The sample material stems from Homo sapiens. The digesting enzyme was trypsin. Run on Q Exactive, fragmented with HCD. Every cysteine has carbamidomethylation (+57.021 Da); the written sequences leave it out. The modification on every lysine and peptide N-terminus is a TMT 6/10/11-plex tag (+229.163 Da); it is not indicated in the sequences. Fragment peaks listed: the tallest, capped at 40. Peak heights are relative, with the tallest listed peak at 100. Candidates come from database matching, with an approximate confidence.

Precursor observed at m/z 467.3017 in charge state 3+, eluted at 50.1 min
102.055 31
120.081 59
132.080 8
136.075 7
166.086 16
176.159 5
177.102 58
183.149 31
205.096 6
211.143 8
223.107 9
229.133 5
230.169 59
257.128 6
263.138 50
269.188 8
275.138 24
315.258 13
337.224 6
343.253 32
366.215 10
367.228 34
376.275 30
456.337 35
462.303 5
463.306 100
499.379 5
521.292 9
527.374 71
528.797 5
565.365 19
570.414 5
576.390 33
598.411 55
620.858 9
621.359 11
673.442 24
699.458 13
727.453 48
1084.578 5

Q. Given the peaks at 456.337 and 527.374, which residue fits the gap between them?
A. Gap: 71.037 | Match: alanine (A) | Residue mass: 71.037

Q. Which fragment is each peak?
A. 376.275 is y(1) +K; 463.306 is y(2) +S; 576.390 is y(3) +L; 673.442 is y(4) +P; 337.224 is y(4)(2+); 343.253 is b(1) +L; 456.337 is b(2) +L; 527.374 is b(3) +A; 598.411 is b(4) +A; 727.453 is b(5) +E; 315.258 is a(1); 499.379 is a(3); 570.414 is a(4); 699.458 is a(5); 183.149 is int PL-CO; 211.143 is int PL; 102.055 is imm. E; 230.169 is cleaved tag

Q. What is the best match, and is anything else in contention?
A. LLAAEPLSK
Match probability: 0.99

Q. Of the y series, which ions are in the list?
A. y1, y2, y3 and y4.